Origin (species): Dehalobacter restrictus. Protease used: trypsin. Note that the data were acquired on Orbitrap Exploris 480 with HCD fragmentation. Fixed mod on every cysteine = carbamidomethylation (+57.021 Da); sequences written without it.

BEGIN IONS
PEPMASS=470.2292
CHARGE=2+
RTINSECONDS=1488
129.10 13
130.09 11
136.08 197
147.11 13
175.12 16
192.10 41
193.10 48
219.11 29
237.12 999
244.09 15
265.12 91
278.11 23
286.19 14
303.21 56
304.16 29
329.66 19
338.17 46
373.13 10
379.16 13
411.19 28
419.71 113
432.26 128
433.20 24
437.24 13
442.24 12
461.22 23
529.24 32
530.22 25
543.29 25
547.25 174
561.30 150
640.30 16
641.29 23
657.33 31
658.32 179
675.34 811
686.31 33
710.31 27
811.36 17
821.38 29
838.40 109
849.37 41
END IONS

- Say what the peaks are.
  147.11 y1 +K
303.21 y2 +R
432.26 y3 +E
561.30 y4 +E
675.34 y5 +N
338.17 y5++
838.40 y6 +Y
419.71 y6++
265.12 b2 +TY
379.16 b3 +N
129.10 y1-H2O
130.09 y1-NH3
286.19 y2-NH3
543.29 y4-H2O
657.33 y5-H2O
658.32 y5-NH3
329.66 y5-NH3++
821.38 y6-NH3
411.19 y6-NH3++
237.12 a2
461.22 precursor-H2O++
244.09 int(NE)
278.11 int(YN)
373.13 int(NEE)
529.24 int(NEER)
136.08 immonium Y

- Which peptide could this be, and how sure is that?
  TYNEERK (99%)

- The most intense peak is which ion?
  m/z 237.12 is due to a2, that is, the first 2 residues (TY), charge 1+, minus CO.

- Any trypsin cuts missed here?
  Cleavage did not occur after R6; the total is 1.

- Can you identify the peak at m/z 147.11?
  m/z 147.11 is labelled y1, which refers to the last residue (K), charge 1+.

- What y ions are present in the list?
  y1, y2, y3, y4, y5 and y6.